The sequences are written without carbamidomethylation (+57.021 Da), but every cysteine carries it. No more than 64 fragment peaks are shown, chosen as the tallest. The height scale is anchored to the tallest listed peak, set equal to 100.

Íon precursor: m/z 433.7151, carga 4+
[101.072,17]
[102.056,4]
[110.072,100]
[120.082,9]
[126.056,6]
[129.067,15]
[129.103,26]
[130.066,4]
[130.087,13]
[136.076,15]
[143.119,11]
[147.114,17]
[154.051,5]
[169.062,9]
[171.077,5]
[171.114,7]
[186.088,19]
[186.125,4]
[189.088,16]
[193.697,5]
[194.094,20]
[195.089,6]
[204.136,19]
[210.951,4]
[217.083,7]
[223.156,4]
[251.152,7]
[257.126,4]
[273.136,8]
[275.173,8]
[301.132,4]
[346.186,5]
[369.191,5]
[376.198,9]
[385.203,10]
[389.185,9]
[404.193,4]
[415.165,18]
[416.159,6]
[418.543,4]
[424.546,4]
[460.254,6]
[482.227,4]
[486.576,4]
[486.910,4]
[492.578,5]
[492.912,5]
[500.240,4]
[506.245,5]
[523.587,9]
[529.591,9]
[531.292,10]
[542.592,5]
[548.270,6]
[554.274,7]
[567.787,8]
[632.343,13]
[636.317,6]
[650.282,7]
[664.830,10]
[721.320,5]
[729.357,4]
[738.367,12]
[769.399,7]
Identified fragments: 147.114 -> y1; 204.136 -> y2; 275.173 -> y3; 460.254 -> y5; 531.292 -> y6; 632.343 -> y7; 769.399 -> y8; 385.203 -> y8++; 567.787 -> y11++; 636.317 -> y12++; 424.546 -> y12+++; 664.830 -> y13++; 738.367 -> y14++; 492.578 -> y14+++; 554.274 -> y16+++; 129.067 -> b2; 257.126 -> b3; 404.193 -> b4; 482.227 -> b9++; 129.103 -> y1-H2O; 130.087 -> y1-NH3; 186.125 -> y2-H2O; 376.198 -> y8-H2O++; 729.357 -> y14-H2O++; 101.072 -> a2; 186.088 -> GQ internal; 195.089 -> GH internal; 223.156 -> IH-CO internal; 251.152 -> IH internal; 110.072 -> imm(H); 120.082 -> imm(F); 492.912 -> y14+++ iso1
Peptide call: AGQFGHDIHHTAGQAGK
How sure: secure
Protein: Suprabasin (SBSN, Q6UWP8); Measured neutral mass: 1730.831 Da

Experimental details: The sample under study is from Homo sapiens. Experimental condition: material: saliva; clinical group: healthy; fraction: 8. The experiment used HCD for fragmentation.